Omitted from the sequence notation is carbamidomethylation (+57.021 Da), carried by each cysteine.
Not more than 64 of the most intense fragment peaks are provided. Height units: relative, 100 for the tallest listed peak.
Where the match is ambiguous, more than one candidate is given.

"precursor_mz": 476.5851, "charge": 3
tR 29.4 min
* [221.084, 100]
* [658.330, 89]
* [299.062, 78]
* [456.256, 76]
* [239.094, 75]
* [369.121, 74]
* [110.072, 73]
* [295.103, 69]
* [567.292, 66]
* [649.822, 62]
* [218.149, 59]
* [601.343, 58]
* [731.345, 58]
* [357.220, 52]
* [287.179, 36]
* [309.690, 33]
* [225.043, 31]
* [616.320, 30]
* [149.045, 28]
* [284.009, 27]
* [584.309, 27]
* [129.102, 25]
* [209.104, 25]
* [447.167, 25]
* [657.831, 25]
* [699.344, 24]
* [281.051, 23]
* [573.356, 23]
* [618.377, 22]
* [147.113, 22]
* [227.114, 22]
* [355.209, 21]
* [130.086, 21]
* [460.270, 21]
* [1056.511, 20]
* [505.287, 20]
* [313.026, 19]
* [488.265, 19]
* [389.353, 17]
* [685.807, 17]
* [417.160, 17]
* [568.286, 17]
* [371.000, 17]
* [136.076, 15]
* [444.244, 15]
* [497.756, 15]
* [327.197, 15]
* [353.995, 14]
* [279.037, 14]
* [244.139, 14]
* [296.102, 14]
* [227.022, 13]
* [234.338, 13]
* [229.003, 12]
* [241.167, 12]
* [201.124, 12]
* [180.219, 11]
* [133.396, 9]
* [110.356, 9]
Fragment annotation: 147.113: y1 +K | 218.149: y2 +A | 355.209: y3 +H | 456.256: y4 +T | 584.309: y5 +Q | 699.344: y6 +N[Deamidated] | 657.831: y11^2 | 201.124: b2 +LS | 357.220: b3 +R | 601.343: b5 +PF | 129.102: y1-H2O | 130.086: y1-NH3 | 567.292: y5-NH3 | 1056.511: b9-NH3 | 110.072: Imm-H
Top hit: LSRPFQN[Deamidated]QTHAK (prob. 0.90); LSRPFQNQ[Deamidated]THAK (prob. 0.05)
Molecular formula: C62H98N20O19; Share of listed intensity explained: 31%; Cleavages seen: 10 of 11

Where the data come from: Species sampled: Homo sapiens. The protein sample was treated with trypsin for digestion. Which fragmentation method? HCD.